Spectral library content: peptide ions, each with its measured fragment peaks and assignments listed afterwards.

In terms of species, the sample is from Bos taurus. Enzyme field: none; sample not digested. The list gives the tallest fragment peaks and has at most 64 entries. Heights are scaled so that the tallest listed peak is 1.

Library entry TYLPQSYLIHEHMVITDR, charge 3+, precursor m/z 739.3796
[237.12 0.07][a2] [265.12 0.10][b2] [378.20 0.02][b3] [1000.49 0.01][y8] [1137.54 0.04][y9] [1250.63 0.02][y10] [1363.71 0.02][y11] [1526.78 0.02][y12]
[1613.81 0.10] [1723.84 0.02] [1741.87 0.06][y14] [1803.88 0.01] [1820.90 0.03][y15-H2O] [1838.92 1.00][y15] [1952.00 0.22][y16]
Certainty: 99%